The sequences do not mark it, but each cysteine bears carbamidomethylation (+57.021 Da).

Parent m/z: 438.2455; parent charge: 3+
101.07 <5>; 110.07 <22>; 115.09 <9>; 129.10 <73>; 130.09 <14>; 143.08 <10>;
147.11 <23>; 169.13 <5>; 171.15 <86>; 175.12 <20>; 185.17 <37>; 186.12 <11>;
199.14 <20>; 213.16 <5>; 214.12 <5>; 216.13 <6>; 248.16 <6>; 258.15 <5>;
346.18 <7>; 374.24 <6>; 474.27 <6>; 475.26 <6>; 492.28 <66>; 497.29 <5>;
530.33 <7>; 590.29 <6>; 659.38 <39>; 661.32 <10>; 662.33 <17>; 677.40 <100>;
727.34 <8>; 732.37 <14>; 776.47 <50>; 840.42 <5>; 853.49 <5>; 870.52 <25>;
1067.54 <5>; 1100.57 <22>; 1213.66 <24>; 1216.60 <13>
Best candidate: VLDDKRPDVQK
How sure: 99%
Modifications: none | Chemical formula: C56H97N17O19 | Calculated monoisotopic mass: 1311.7147 Da | Precursor error: +0.0 ppm | Bond coverage: 5 of 10 | From protein: Histidine--tRNA ligase (hisS, A0ABY3ZAT1) | Protein positions: 205-215 | Taxon: Streptomyces rimosus | Neutral mass: 1311.715 Da
What each peak is: [(101.07, "imm(Q)"), (129.10, "y1-H2O"), (130.09, "y1-NH3"), (147.11, "y1"), (185.17, "a2"), (213.16, "b2"), (258.15, "y2-NH3"), (374.24, "y3"), (497.29, "int. DKRP"), (853.49, "y7-NH3"), (870.52, "y7"), (1100.57, "y9"), (1213.66, "y10")]

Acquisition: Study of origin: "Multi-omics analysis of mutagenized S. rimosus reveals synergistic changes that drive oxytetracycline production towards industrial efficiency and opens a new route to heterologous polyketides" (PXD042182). The sample was sourced from Streptomyces rimosus subsp. rimosus. Sample details: material: cells. Digestion of the proteins employed trypsin. Instrument = Q Exactive HF. The peak lists were processed by MaxQuant, which moves fragments of known charge to their 1+ m/z.